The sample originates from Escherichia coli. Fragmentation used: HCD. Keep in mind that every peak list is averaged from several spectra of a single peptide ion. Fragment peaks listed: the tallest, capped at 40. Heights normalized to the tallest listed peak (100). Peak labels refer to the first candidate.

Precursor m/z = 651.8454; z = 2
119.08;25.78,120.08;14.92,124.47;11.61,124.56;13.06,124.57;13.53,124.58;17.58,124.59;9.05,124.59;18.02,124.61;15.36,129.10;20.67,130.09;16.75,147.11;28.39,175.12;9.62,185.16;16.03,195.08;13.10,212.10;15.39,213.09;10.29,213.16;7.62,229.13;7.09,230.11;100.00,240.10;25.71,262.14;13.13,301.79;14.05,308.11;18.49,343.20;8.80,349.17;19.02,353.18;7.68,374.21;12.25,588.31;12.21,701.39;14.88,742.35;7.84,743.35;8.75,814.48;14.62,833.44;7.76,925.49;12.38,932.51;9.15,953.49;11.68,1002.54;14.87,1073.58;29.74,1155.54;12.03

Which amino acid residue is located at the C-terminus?
Arginine, R.

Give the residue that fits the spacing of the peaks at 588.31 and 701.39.
The match is leucine or isoleucine (L/I): gap 113.08, residue mass 113.08.

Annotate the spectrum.
175.12 y1 +R, 374.21 y3 +QA, 588.31 y5 +VD, 701.39 y6 +L, 1002.54 y9 +GML, 1073.58 y10 +A, 230.11 b2 +TQ, 229.13 y2-NH3, 212.10 b2-H2O, 213.09 b2-NH3

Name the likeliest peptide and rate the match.
TQAGMLLVDQAR [firm, 99%]

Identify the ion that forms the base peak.
The m/z 230.11 peak is b2, meaning the first 2 residues (TQ), charge 1+.

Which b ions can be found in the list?
b2.

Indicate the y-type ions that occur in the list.
y1, y3, y5, y6, y9 and y10.

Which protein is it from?
DNA-binding transcriptional dual regulator OxyR (oxyR, P0ACQ4), residues 58 to 69.